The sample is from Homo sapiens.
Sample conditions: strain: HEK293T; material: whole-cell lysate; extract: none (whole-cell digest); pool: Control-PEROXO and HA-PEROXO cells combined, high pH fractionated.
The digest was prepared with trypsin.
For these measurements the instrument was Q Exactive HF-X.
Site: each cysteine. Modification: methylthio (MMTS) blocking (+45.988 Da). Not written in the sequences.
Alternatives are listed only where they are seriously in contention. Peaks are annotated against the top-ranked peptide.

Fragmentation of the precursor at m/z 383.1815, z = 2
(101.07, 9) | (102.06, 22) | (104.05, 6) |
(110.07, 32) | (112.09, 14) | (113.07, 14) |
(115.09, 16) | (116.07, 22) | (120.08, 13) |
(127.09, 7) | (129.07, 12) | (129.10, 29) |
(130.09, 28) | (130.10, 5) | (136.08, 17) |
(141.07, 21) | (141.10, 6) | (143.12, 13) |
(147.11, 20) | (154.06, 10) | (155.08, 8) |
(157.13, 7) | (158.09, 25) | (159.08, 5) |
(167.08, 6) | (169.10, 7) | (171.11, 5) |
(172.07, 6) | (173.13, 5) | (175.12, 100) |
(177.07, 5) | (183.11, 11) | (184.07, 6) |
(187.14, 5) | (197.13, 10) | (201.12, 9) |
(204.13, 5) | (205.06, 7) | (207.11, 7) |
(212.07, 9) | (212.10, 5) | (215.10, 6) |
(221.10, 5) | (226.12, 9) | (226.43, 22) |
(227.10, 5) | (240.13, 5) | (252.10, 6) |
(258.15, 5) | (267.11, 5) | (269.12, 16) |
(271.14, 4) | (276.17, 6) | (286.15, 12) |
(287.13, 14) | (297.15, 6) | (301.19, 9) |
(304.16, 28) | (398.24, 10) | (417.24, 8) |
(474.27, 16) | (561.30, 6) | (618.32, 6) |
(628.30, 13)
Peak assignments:
  175.12 y1
  304.16 y2
  158.09 y1-NH3
  102.06 E immonium
  141.07 b2-CH4SO
  474.27 y4
  287.13 y2-NH3
  112.09 R-NH3 immonium
  286.15 y2-H2O
  417.24 y3
  205.06 b2
  561.30 y5
  104.05 M immonium
  618.32 y6
  177.07 a2
Peptide: M(ox)GSGIER
Estimated confidence: 99%
Next best: none close
Theoretical neutral mass: 764.3487 Da
Explained intensity: 37%
Cleavages seen: 6 of 6
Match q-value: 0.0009
Protein match: Heterogeneous nuclear ribonucleoprotein M (HNRNPM, P52272)
Location: 450-456
Order not shown by the fragments: none